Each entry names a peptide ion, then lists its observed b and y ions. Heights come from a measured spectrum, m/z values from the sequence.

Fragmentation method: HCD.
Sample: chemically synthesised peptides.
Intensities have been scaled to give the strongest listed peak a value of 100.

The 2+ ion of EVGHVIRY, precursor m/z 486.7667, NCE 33
182.0812/11 y1
229.1183/6 b2
338.1823/19 y2
344.2005/47 y5++
372.7112/58 y6++
396.2298/50 b7++
422.2454/16 y7++
423.1987/7 b4
451.2664/50 y3
522.2671/3 b5
550.3348/100 y4
635.3511/1 b6
687.3937/18 y5
744.4152/92 y6
791.4523/1 b7
843.4835/5 y7

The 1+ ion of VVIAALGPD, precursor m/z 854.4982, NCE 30
199.1441/19 b2
231.0975/54 y2
288.1190/36 y3
312.2282/29 b3
383.2653/47 b4
401.2031/16 y4
454.3024/100 b5
472.2402/8 y5
543.2773/4 y6
567.3865/12 b6
624.4079/9 b7

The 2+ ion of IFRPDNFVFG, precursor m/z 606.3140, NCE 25
223.1077/61 y2
322.1761/2 y3
417.2609/3 b3
445.7296/19 b7++
495.2638/19 b8++
568.7980/8 b9++
629.3406/2 b5
743.3835/7 b6
890.4519/44 b7
951.4683/2 y8
989.5203/100 b8

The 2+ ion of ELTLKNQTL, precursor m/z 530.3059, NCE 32
132.1019/100 y1
233.1496/46 y2
243.1339/54 b2
475.2511/14 y4
603.3461/86 y5
699.4036/27 b6
716.4301/54 y6
817.4778/86 y7
827.4622/16 b7
928.5098/19 b8

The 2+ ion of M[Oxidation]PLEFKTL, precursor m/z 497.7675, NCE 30
132.1019/32 y1
233.1496/100 y2
245.0954/44 b2
358.1795/40 b3
361.2445/32 y3
375.7234/7 y6++
424.2498/59 y7++
432.2202/33 b7++
487.2221/29 b4
508.3130/42 y4
634.2905/17 b5
637.3555/58 y5
750.4396/39 y6
762.3855/24 b6
847.4924/40 y7
863.4332/7 b7

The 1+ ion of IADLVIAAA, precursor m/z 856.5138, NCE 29
161.0921/2 y2
185.1284/3 b2
232.1292/1 y3
300.1554/17 b3
345.2133/6 y4
413.2395/28 b4
444.2816/3 y5
512.3079/100 b5
625.3920/43 b6
696.4291/38 b7
767.4662/32 b8

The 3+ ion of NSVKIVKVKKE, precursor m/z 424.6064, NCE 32
148.0604/34 y1
202.0822/21 b2
252.1630/10 y4++
276.1554/80 y2
301.1506/16 b3
316.2105/13 y5++
365.7447/9 y6++
404.2504/59 y3
422.2867/27 y7++
486.3342/89 y8++
503.3188/63 y4
535.8684/58 y9++
542.3297/17 b5
562.8793/5 b10++
579.3845/100 y10++
631.4138/63 y5
641.3981/8 b6
730.4822/69 y6
843.5662/50 y7
971.6612/16 y8

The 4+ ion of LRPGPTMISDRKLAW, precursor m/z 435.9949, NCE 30
205.0972/38 y1
212.6370/2 b4++
261.1634/14 b5++
270.1924/29 b2
276.1343/15 y2
311.6872/10 b6++
337.2108/7 y5++
367.2452/1 b3
377.2074/1 b7++
424.2667/100 b4
438.2403/21 y7++
439.9043/6 y11+++
491.2624/6 y13+++
494.7823/45 y8++
512.9608/7 b14+++
543.2961/6 y14+++
560.3026/29 y9++
610.8264/19 y10++
622.3671/12 b6
659.3528/3 y11++
673.4144/4 y5
687.8635/4 y12++
736.3900/2 y13++
753.4076/3 b7
788.4413/2 y6
875.4734/17 y7
988.5574/8 y8
1119.5979/2 y9

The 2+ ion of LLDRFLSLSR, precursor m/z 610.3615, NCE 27
175.1190/32 y1
227.1754/8 b2
262.1510/4 y2
439.7640/100 y7++
462.2671/11 y4
497.2774/7 y8++
498.3035/10 b4
575.3511/10 y5
722.4196/17 y6
758.4559/8 b6
845.4880/4 b7
958.5720/10 b8
1045.6040/19 b9

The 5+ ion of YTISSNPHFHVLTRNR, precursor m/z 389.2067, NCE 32
175.1190/20 y1
265.1183/10 b2
273.6590/4 y4++
289.1619/4 y2
299.1789/3 y7+++
330.2010/14 y5++
348.2017/4 y8+++
379.7352/16 y6++
393.8880/45 y9+++
426.2389/41 y10+++
448.2647/34 y7++
464.2532/5 y11+++
493.2639/7 y12+++
521.7989/100 y8++
546.3107/2 y4
590.3283/46 y9++
638.8547/92 y10++
659.3947/5 y5
695.8762/11 y11++
739.3922/10 y12++
758.4631/2 y6
782.9082/4 y13++
895.5220/3 y7

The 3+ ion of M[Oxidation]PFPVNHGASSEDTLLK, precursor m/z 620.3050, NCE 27
147.1128/6 y1
245.0954/10 b2
260.1969/5 y2
392.1638/13 b3
420.1971/5 b7++
448.7078/6 b8++
474.3286/5 y4
484.2263/5 b9++
579.2935/5 y11++
636.3149/6 y12++
685.8492/5 y13++
693.2932/5 b13++
702.3279/5 b6
734.3755/100 y14++
743.8170/5 b14++
800.3590/3 b15++
805.4302/3 y7
807.9097/30 y15++
856.4361/23 y16++
892.4622/9 y8
963.4993/6 y9
1020.5208/14 y10

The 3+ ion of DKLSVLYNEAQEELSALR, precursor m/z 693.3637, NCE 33
175.1190/16 y1
244.1292/11 b2
272.1605/2 b5++
280.1818/2 y5++
288.2030/11 y2
357.2133/11 b3
359.2401/20 y3
444.2453/8 b4
446.2722/67 y4
473.2536/2 y8++
531.7769/9 b9++
543.3137/21 b5
559.3562/62 y5
656.3978/27 b6
688.3988/63 y6
695.8461/2 b12++
760.3674/2 b13++
817.4414/100 y7
819.4611/22 b7
933.5040/13 b8
945.5000/67 y8
1016.5371/31 y9
1062.5466/12 b9
1133.5837/8 b10
1145.5797/8 y10
1259.6227/6 y11
1261.6423/4 b11

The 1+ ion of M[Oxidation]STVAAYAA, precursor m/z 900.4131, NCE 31
235.0747/100 b2
324.1554/19 y3
336.1224/40 b3
435.1908/31 b4
506.2279/40 b5
577.2650/37 b6